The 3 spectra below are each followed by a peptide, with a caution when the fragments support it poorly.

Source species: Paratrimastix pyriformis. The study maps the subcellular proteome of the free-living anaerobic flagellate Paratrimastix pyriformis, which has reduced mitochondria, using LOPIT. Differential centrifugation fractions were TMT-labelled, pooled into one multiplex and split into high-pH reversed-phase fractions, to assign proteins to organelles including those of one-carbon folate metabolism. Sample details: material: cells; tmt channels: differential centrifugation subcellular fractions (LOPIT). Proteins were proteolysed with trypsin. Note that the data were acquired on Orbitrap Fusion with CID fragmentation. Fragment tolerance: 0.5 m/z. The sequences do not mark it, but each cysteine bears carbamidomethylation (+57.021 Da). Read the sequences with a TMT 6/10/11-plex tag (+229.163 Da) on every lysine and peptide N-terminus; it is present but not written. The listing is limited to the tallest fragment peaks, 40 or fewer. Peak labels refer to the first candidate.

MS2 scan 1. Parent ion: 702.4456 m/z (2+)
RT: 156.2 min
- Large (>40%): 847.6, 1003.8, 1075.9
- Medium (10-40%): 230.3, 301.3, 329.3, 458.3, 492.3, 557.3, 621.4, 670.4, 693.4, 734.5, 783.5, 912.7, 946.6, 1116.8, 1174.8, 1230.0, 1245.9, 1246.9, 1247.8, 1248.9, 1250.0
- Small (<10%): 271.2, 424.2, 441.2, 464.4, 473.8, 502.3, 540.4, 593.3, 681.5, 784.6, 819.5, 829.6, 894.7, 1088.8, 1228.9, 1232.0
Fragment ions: 271.2 y_2-NH3; 301.3 a_1; 329.3 b_1; 441.2 y_4-NH3; 458.3 y_4; 464.4 a_2; 492.3 b_2; 540.4 y_5-NH3; 557.3 y_5; 593.3 a_3; 621.4 b_3; 670.4 y_6; 693.4 precursor-H2O(2+); 734.5 b_4; 783.5 y_7; 784.6 y_7 M+1; 819.5 a_5; 829.6 b_5-H2O; 847.6 b_5; 894.7 y_8-H2O; 912.7 y_8; 946.6 b_6; 1003.8 b_7; 1075.9 y_9; 1088.8 a_8; 1116.8 b_8; 1230.0 b_9
Sequence: VYELLVGIIR
Confidence: very high, 99%
Other candidates: n/a
Cleavages seen: 9 of 9
Protein's organism: Paratrimastix pyriformis
Precursor neutral mass: 1402.877 Da

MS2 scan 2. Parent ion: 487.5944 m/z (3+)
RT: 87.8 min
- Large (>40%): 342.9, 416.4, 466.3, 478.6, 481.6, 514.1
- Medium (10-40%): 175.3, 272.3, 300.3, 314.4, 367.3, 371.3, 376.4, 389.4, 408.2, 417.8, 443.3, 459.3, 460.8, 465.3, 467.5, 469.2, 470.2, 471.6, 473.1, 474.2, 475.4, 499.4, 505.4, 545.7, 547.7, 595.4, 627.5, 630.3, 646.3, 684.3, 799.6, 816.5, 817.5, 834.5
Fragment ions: 175.3 y_1; 272.3 y_2; 314.4 b_3(2+); 342.9 b_4(2+); 367.3 b_1; 371.3 y_3; 389.4 y_6(2+); 416.4 b_5(2+); 417.8 y_7(2+); 499.4 y_4; 545.7 b_7(2+); 547.7 y_9(2+); 595.4 b_8(2+); 627.5 b_3; 630.3 y_5; 684.3 b_4; 834.5 y_7
Sequence: HFLGM(ox)MQVPR
Confidence: low, 60%
Other candidates: HFLGMM(ox)QVPR (low, 40%)
Protein's organism: Paratrimastix pyriformis
Precursor neutral mass: 1459.761 Da

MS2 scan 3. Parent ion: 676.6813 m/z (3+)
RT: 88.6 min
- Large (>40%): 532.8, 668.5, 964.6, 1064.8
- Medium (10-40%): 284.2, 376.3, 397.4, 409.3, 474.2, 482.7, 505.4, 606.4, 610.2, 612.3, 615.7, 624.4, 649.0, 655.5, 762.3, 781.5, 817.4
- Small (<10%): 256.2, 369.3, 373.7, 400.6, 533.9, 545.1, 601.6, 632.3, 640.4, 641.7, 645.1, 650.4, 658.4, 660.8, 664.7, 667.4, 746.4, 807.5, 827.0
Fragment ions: 376.3 y_1; 409.3 b_6(2+); 482.7 b_7(2+); 505.4 y_2; 532.8 y_6(2+); 606.4 y_7(2+); 624.4 b_9(2+); 632.3 b_4; 650.4 y_3-H2O; 668.5 y_3; 746.4 b_5; 762.3 b_11(2+); 781.5 y_4; 817.4 b_6; 827.0 b_12(2+); 964.6 b_7; 1064.8 y_6
Sequence: SSNNNAM(ox)PWIYEK
Confidence: very high, 99%
Other candidates: n/a
Cleavages seen: 8 of 12
Protein's organism: Paratrimastix pyriformis
Precursor neutral mass: 2027.022 Da